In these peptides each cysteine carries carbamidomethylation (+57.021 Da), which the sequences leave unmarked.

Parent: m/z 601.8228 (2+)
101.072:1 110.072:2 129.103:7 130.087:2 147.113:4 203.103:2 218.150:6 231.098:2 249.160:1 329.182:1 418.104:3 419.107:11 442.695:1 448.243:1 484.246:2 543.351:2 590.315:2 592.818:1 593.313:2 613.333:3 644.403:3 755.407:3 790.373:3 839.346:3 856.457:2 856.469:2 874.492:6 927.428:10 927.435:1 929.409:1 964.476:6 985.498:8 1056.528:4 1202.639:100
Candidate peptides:
1. IRDIDAATEAK: 0.99
Elemental formula: C50H87N15O19; Monoisotopic mass: 1201.6303 Da; Precursor error: +0.6 ppm; Intensity explained: 71%; Bonds covered: 5 of 10; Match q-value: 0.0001; From protein: Oxysterol-binding protein-related protein 9 (OSBPL9, Q96SU4); Measured neutral mass: 1201.631 Da; Residues whose order the peaks leave open: I1-D5
Peak assignments: {"147.113": "y1", "218.150": "y2", "448.243": "y4", "590.315": "y6", "613.333": "b5", "755.407": "b7", "856.457": "b8", "985.498": "b9", "1056.528": "b10", "129.103": "y1-H2O", "130.087": "y1-NH3", "329.182": "y3-H2O", "484.246": "b9-H2O++", "592.818": "precursor-H2O++", "593.313": "precursor-NH3++", "1202.639": "precursor"}

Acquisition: The material is from Homo sapiens. The sample: strain: HCT116; material: cells; treatment: DSP crosslinking; extract: immunoprecipitation, on-bead tryptic digest. Protein cleavage by trypsin. The peptides were measured on Q Exactive Plus. Fragment peaks have been charge-reduced to 1+ wherever their charge could be determined.